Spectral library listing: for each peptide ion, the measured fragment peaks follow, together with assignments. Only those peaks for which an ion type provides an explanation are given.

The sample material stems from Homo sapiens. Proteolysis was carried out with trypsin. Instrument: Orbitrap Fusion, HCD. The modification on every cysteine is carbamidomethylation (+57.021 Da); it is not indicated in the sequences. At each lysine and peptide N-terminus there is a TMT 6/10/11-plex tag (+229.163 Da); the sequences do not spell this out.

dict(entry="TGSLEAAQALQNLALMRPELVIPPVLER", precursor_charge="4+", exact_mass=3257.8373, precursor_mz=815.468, mz=[175.12,200.10,271.14,355.71,475.27,588.36,613.37,693.39,709.43,710.42,717.40,774.95,788.44,823.51,831.49,859.47,867.01,923.56,980.57,987.53,1036.09,1044.60,1058.57,1101.15,1136.67,1171.65,1200.69,1201.20,1261.75], intensity=[15,21,12,15,12,30,12,12,13,70,100,18,88,11,24,65,83,37,83,41,29,88,44,48,44,17,13,21,24], label=["y1+","int AQ","int AAQ","y6++","b3+","b4+","y5+","y6-NH3+","y12++","y6+","b5+","y13++","b6+","y7+","y14++","b7+","y15++","y16++","y17++","b8+","y18-NH3++","y18++","b9+","y19++","y20++","b10+","y21++","y21++ 13C","y11+"])
Match confidence: 0.99

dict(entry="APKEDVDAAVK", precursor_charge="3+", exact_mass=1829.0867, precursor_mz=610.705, mz=[230.17,273.21,301.21,376.28,442.78,475.34,500.30,546.38,549.83,604.70,607.35,617.42,642.86,678.38,727.92,732.45,765.45,831.51,946.54], intensity=[55,15,33,36,9,15,100,15,9,11,76,55,18,20,13,19,65,48,7], label=["cleaved tag","a1+","b1+","y1+","b4++","y2+","b5++","y3+","b6++","p-H2O+++","b7++","y4+","b8++","b9++","b10++","y5+","y10++","y6+","y7+"])
Match confidence: 0.99

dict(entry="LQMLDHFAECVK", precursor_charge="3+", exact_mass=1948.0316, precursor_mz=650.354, mz=[110.07,120.08,219.11,230.17,285.13,343.25,376.28,471.31,475.26,475.34,484.27,557.80,560.29,593.32,602.35,635.38,644.35,657.84,715.44,737.86,746.41,764.42,830.46,835.45,939.53,967.52,982.52], intensity=[51,14,3,14,3,4,34,9,3,17,54,18,4,14,15,32,7,11,10,3,6,34,100,67,3,13,27], label=["Imm-H","Imm-F","int FA","cleaved tag","int HF","b1+","y1+","b2+","b6-H2O++","y2+","b6++","b7++","y7++","b8++","b3+","y3+","p-H2O+++","b9++","b4+","b10++","y4-H2O+","y4+","b5+","y5+","a6+","b6+","y6+"])
Match confidence: 0.99

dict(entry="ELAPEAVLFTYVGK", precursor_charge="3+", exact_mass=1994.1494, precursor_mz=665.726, mz=[120.08,136.08,227.10,230.17,231.11,249.12,298.14,359.21,376.28,433.30,472.30,532.37,543.33,695.43,769.43,796.48,840.47,911.54,925.54,939.54,943.55,1052.62,1056.63,1199.68,1282.72], intensity=[21,12,6,10,6,5,6,4,18,100,6,77,38,40,35,32,100,4,6,88,22,25,6,4,5], label=["Imm-F","Imm-Y","int PE","cleaved tag","int FT-H2O","int FT","int APE","b1+","y1+","y2+","b2+","y3+","b3+","y4+","b5+","y5+","b6+","a7+","y6-H2O+","b7+","y6+","b8+","y7+","b9+","b10-H2O+"])
Match confidence: 0.99